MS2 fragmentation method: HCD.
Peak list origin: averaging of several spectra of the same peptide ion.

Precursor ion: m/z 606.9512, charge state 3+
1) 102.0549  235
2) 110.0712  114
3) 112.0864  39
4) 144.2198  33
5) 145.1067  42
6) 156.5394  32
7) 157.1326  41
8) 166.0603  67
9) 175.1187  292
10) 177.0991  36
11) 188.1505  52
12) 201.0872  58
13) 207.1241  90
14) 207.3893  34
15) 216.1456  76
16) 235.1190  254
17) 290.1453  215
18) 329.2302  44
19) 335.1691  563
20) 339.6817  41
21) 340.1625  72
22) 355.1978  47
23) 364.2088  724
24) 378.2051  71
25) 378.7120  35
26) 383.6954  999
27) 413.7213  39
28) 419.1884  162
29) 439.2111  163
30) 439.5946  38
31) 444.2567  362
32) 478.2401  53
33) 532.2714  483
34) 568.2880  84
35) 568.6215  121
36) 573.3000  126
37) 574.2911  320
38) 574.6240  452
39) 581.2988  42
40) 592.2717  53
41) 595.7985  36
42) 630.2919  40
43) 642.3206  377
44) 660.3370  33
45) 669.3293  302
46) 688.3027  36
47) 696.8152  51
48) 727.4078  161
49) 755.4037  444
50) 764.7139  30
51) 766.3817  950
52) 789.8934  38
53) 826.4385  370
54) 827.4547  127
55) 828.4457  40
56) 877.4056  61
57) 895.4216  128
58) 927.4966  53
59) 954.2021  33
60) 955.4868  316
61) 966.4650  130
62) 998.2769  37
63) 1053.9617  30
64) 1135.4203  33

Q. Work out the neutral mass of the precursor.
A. Neutral mass = 3 × (m/z − 1.00728) = 1817.832 Da.

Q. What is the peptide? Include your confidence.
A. (+144.10)-ALDES(+79.97)LAEPHLEDR, firm

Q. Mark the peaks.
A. imm(E) (102.0549), imm(H) (110.0712), imm(R-NH3) (112.0864), tag ion (145.1067), y1+ (175.1187), a1+ (188.1505), int(AE) (201.0872), int(PH-CO) (207.1241), b1+ (216.1456), int(PH) (235.1190), y2+ (290.1453), b2+ (329.2302), y5++ (335.1691), y6++ (383.6954), y3+ (419.1884), y7-H2O++ (439.2111), b3+ (444.2567), y4+ (532.2714), b4+ (573.3000), parent-H3PO4+++ (574.2911), parent-H3PO4+++ isotope (574.6240), int(PHLED) (592.2717), b5-H3PO4+ (642.3206), y5+ (669.3293), y11++ (688.3027), y12-H3PO4++ (696.8152), b6-H3PO4+ (755.4037), y6+ (766.3817), b7-H3PO4+ (826.4385), b7-H3PO4+ isotope (827.4547), b7-H3PO4+ 2nd isotope (828.4457), y7+ (895.4216), b8-H3PO4+ (955.4868), y8+ (966.4650)